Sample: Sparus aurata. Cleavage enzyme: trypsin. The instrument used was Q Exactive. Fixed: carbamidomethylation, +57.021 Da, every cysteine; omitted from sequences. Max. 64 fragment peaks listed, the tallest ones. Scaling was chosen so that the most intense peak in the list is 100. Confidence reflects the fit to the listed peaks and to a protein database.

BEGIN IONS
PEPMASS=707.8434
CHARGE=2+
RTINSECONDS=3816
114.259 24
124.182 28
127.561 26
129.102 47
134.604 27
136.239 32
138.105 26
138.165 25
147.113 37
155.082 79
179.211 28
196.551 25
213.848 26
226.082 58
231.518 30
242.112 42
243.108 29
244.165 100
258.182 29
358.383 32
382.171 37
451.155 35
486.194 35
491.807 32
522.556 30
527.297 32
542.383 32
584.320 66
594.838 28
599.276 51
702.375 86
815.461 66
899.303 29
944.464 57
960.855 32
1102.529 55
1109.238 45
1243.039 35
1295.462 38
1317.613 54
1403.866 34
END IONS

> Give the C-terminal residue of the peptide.
K (lysine).

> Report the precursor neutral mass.
1413.672 Da, from (m/z − 1.00728) × 2.

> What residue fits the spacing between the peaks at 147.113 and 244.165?
The gap amounts to 97.052; the matching residue is proline (P) at residue mass 97.053.

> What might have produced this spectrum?
PGSASASCLGPWPK
Est. probability: 99%
Other candidates: none found

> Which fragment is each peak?
129.102 y1-H2O, 147.113 y1, 155.082 b2, 242.112 b3, 244.165 y2, 382.171 b5-H2O, 527.297 y4, 584.320 y5, 944.464 y8, 1102.529 y10, 1317.613 y13